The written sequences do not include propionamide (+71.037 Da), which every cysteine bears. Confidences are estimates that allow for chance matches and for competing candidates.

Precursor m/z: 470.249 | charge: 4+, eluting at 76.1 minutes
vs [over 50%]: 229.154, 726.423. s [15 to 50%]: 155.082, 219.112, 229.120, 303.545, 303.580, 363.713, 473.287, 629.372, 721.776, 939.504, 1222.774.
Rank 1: AFTGFIVEADTPGVQIGR [60%]
Peaks accounted for: y(4) at 473.29 | y(6) at 629.37 | y(7) at 726.42 | y(7)++ at 363.71 | b(2) at 219.11 | int PG at 155.08

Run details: Organism of origin: Bos taurus. The study asks why Holstein dairy cows with high milk urea concentrations have lower renal clearance of urea, uric acid and creatinine. It compares renal clearance and the kidney cortex and medulla proteome of 9 high-milk-urea cows with 9 low-milk-urea cows kept on the same diet. The digestion used trypsin. These spectra were measured on Q Exactive HF.